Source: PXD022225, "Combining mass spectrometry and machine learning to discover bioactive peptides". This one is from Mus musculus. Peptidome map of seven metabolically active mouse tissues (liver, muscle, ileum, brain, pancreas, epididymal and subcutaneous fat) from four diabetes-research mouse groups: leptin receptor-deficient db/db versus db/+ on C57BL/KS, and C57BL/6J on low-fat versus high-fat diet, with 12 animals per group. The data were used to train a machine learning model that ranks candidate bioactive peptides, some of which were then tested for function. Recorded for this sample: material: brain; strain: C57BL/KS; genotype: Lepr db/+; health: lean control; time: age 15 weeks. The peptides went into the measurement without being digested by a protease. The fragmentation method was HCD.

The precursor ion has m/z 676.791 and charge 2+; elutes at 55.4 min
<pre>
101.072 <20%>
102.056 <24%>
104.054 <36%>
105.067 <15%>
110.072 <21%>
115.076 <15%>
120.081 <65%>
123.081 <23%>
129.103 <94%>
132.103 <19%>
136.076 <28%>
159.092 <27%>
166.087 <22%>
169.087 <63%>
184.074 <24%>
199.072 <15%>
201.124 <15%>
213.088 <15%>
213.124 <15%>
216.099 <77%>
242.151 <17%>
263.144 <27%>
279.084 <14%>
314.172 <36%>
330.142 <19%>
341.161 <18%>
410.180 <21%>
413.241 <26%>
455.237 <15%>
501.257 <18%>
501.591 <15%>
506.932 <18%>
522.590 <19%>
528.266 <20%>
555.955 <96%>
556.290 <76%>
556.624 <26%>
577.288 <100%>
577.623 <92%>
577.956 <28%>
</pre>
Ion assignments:
y1 +L: 132.103
y2 +M: 263.144
y3 +M[Oxidation]: 410.180
b2 +SQ: 216.099
b3 +N: 330.142
b2-NH3: 199.072
imm. Q: 101.072
imm. M: 104.054
Rank 1: SQNPDMAAQM[Oxidation]ML
Probability: 80%
Alternatives: SQNPDM[Oxidation]AAQMML 5%; none of these 15%
Taxon: Mus musculus
Measured neutral mass: 1351.567 Da